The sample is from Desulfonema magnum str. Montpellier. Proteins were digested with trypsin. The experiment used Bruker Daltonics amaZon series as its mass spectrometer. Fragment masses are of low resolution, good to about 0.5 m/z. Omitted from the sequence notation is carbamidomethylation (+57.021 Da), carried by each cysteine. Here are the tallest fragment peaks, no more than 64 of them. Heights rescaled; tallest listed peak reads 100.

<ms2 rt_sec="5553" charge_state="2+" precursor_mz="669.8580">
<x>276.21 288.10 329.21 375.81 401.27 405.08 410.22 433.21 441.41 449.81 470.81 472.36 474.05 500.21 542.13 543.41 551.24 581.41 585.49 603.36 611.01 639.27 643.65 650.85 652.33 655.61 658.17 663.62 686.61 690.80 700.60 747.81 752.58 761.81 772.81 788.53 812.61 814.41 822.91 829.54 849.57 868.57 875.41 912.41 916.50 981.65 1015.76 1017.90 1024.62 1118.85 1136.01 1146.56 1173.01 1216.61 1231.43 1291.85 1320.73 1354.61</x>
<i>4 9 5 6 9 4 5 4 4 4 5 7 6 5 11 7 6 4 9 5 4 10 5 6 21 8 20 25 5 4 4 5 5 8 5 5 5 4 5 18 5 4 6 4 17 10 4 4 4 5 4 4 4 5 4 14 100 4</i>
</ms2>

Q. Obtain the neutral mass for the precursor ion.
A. Subtract 1.00728 from the m/z and multiply the result by 2: 1337.701 Da.

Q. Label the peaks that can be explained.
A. 288.10 (y2) | 401.27 (y3) | 472.36 (y4) | 585.49 (y5) | 829.54 (y7) | 916.50 (y8) | 639.27 (b6) | 1146.56 (b11-H2O)

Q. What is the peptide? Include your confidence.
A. YGTTSEDLALIR
Probability correct: 0.99
Also possible: none close

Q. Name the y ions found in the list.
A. y2, y3, y4, y5, y7 and y8.

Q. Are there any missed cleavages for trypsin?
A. The peptide contains none.